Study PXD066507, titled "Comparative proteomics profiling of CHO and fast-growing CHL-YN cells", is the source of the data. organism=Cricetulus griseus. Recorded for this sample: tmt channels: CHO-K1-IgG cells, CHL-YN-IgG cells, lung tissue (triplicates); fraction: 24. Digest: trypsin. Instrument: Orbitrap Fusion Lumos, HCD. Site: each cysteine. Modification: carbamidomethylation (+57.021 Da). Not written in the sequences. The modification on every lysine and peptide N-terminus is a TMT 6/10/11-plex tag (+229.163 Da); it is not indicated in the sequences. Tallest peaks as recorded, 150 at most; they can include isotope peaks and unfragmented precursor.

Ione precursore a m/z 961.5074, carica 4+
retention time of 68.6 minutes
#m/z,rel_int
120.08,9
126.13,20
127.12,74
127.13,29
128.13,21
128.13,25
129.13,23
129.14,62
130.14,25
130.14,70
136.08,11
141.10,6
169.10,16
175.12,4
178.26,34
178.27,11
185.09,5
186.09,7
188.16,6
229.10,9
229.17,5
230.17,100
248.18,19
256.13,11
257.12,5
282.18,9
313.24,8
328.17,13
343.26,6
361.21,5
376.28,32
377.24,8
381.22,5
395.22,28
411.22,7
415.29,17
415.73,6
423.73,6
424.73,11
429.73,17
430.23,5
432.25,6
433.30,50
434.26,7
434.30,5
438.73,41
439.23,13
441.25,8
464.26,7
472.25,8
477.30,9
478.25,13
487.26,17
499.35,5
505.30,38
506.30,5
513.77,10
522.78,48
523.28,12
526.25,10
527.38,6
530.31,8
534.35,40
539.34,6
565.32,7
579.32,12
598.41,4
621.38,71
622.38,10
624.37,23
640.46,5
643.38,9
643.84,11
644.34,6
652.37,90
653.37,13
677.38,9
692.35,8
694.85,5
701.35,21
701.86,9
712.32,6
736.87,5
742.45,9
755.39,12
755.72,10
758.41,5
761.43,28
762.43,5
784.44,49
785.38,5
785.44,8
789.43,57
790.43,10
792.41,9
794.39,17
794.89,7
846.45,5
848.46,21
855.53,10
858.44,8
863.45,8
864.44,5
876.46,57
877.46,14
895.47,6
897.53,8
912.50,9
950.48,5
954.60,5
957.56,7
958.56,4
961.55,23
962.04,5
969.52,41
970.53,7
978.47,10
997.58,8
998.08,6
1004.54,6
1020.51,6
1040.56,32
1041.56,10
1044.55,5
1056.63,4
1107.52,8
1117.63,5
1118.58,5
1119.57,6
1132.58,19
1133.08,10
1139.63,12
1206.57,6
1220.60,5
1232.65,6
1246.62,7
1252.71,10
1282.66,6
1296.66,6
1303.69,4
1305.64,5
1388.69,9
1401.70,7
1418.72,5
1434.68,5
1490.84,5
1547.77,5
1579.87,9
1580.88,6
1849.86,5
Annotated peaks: 376.28 y(1); 433.30 y(2); 534.35 y(3); 621.38 y(4); 784.44 y(5); 912.50 y(6); 969.52 y(7); 1040.56 y(8); 1139.63 y(9); 1252.71 y(10); 1579.87 y(13); 997.58 y(15)²⁺; 377.24 b(1); 434.26 b(2); 505.30 b(3); 652.37 b(4); 789.43 b(5); 395.22 b(5)²⁺; 876.46 b(6); 438.73 b(6)²⁺; 487.26 b(7)²⁺; 1044.55 b(8); 522.78 b(8)²⁺; 579.32 b(9)²⁺; 643.84 b(10)²⁺; 1401.70 b(11); 701.35 b(11)²⁺; 736.87 b(12)²⁺; 794.39 b(13)²⁺; 1849.86 b(15); 1132.58 b(17)²⁺; 755.39 b(17)³⁺; 1246.62 b(19)²⁺; 415.29 y(2)-H2O; 895.47 y(6)-NH3; 858.44 b(6)-H2O; 429.73 b(6)-H2O²⁺; 478.25 b(7)-H2O²⁺; 513.77 b(8)-H2O²⁺; 692.35 b(11)-H2O²⁺; 785.38 b(13)-H2O²⁺; 477.30 a(3); 624.37 a(4); 761.43 a(5); 848.46 a(6); 141.10 PA-CO internal; 169.10 PA internal; 185.09 SP internal; 186.09 GQ internal; 229.10 PM internal; 256.13 SPA internal; 257.12 AGQ internal; 282.18 PAL internal; 328.17 PMV internal; 411.22 PALE internal; 441.25 PMVL internal; 526.25 PALED internal; 530.31 DGK internal; 643.38 GKPM internal; 677.38 FDGK internal; 120.08 immonium F; 136.08 immonium Y; 230.17 tag ion; 126.13 reporter ion; 127.12 reporter ion; 127.13 reporter ion; 128.13 reporter ion; 128.13 reporter ion; 129.13 reporter ion; 129.14 reporter ion; 130.14 reporter ion; 130.14 reporter ion; 430.23 b(6)-H2O²⁺ isotope; 434.30 y(2) isotope; 439.23 b(6)²⁺ isotope; 506.30 b(3) isotope; 523.28 b(8)²⁺ isotope; 622.38 y(4) isotope; 644.34 b(10)²⁺ isotope; 653.37 b(4) isotope; 701.86 b(11)²⁺ isotope; 755.72 b(17)³⁺ isotope; 762.43 a(5) isotope; 785.44 y(5) isotope; 790.43 b(5) isotope; 794.89 b(13)²⁺ isotope; 877.46 b(6) isotope; 970.53 y(7) isotope; 998.08 y(15)²⁺ isotope; 1041.56 y(8) isotope; 1133.08 b(17)²⁺ isotope; 1580.88 y(13) isotope
Possible sequences: {"FGAFHSPALEDADFDGKPMVLVAGQYSTGK": "99%"}
Calculated monoisotopic mass: 3841.9958 Da
Measured neutral mass: 3842.000 Da